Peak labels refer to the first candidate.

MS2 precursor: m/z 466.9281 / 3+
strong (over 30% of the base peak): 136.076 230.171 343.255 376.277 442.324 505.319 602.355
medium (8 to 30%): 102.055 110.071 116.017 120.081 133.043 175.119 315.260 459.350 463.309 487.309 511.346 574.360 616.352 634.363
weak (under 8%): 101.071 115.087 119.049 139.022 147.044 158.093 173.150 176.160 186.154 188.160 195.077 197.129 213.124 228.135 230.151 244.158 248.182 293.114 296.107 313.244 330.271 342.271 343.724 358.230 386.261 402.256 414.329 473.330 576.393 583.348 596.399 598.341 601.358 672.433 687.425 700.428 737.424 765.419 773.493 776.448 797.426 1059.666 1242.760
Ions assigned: y1 (376.277), y2 (505.319), y3 (634.363), y4 (797.426), b1 (343.255), b2 (442.324), b3 (602.355), b4 (765.419), y2-H2O (487.309), y2-H2O^2 (244.158), y3-H2O (616.352), a1 (315.260), a2 (414.329), a3 (574.360), a4 (737.424), YE internal (293.114), imm E (102.055), imm C(cam) (133.043), imm Y (136.076), whole tag (230.171)
Proposed peptide: (tmt)-IVC(cam)YEEK(tmt)
Assignment confidence: 0.99
PTMs: a TMT 6/10/11-plex tag on the N-terminus, carbamidomethylation on C3 and a TMT 6/10/11-plex tag on K7
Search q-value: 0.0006
Protein match: Translation initiation factor IF-2, mitochondrial (MTIF2, P46199)
Precursor neutral mass: 1397.762 Da

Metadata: The biological source of the sample is Homo sapiens. Sample conditions: strain: iPSC line with NKX2-1 GFP and SFTPC tdTomato reporters; material: iPSC-derived alveolar epithelial type 2 cells; genotype: doxycycline-inducible KRAS G12D in AAVS1; extract: whole proteome; tmt mix: doxycycline vs vehicle. Digestion enzyme: trypsin. Acquisition instrument: Q Exactive HF-X. The peak lists were processed by MaxQuant, which moves fragments of known charge to their 1+ m/z.